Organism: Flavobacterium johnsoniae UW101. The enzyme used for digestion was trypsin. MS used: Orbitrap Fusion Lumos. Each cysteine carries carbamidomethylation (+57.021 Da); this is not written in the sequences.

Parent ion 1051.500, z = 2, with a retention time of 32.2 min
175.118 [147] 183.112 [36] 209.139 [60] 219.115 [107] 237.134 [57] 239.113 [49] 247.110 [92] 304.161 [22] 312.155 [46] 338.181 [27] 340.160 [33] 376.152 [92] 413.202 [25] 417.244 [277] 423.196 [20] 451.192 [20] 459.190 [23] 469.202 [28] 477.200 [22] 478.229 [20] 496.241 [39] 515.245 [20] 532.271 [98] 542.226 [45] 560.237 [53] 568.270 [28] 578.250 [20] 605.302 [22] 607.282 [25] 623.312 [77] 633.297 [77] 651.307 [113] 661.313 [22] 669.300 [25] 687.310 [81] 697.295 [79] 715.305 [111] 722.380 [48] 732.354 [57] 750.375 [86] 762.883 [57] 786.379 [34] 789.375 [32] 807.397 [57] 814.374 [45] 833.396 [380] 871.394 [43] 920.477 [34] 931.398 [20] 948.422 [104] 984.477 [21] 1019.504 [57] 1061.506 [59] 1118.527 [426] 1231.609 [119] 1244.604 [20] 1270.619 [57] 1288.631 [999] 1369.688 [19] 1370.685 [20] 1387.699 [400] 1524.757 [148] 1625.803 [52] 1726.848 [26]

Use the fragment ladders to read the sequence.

The neutral mass calculated from the precursor m/z 1051.500 and charge 2+ is 2100.985 Da.

y ions read from the C-terminal end; the starting point is water plus a proton (19.018):
y1 175.118: +156.100 = R
y2 304.161: +129.043 = E
y3 417.244: +113.083 = L/I
y4 532.271: +115.027 = D
y5 661.313: +129.042 = E
y6 732.354: +71.041 = A
y7 833.396: +101.042 = T
y8 948.422: +115.026 = D
y9 1061.506: +113.084 = L/I
y10 1118.527: +57.021 = G
y11 1231.609: +113.082 = L/I
y12 1288.631: +57.022 = G
y13 1387.699: +99.068 = V
y14 1524.757: +137.058 = H
y15 1625.803: +101.046 = T
y16 1726.848: +101.045 = T
MH+ - last y ion: 375.14 = an unassigned stretch

The b-ion series, read from the N-terminus, with a start of 1.007 (one proton):
b2 247.110: +246.103 = a gap (could be M(+15.99) + V, in either order)
b3 376.152: +129.042 = E
b4 477.200: +101.048 = T
b5 578.250: +101.050 = T
b6 715.305: +137.055 = H
b7 814.374: +99.069 = V
b8 871.394: +57.020 = G
b9 984.477: +113.083 = L/I

Putting the steps together: {246.103}ETTHVGLGLDTAEDLER. This is not a full sequence. I and L are not distinguished.

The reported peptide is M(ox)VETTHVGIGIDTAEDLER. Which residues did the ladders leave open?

- M(ox)V: calculated 246.104, observed 246.103
Peptide mass: 2101.000 Da (calculated).

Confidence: 99%
Explained peaks:
175.118  y1+
183.112  b2-CH4SO+
209.139  internal HV-CO
219.115  a2+
237.134  internal HV
239.113  internal TH
247.110  b2+
304.161  y2+
312.155  b3-CH4SO+
338.181  internal THV
340.160  internal TTH
376.152  b3+
413.202  b4-CH4SO+
417.244  y3+
459.190  b4-H2O+
469.202  internal ETTH
477.200  b4+
515.245  y4-NH3+
532.271  y4+
560.237  b5-H2O+
578.250  b5+
651.307  b6-CH4SO+
661.313  y5+
687.310  a6+
697.295  b6-H2O+
715.305  b6+
732.354  y6+
750.375  b7-CH4SO+
762.883  y14++
786.379  a7+
807.397  b8-CH4SO+
814.374  b7+
833.396  y7+
871.394  b8+
920.477  b9-CH4SO+
931.398  y8-NH3+
948.422  y8+
984.477  b9+
1019.504  parent-CH4SO++
1061.506  y9+
1118.527  y10+
1231.609  y11+
1270.619  y12-H2O+
1288.631  y12+
1369.688  y13-H2O+
1370.685  y13-H2O+ iso1
1387.699  y13+
1524.757  y14+
1625.803  y15+
1726.848  y16+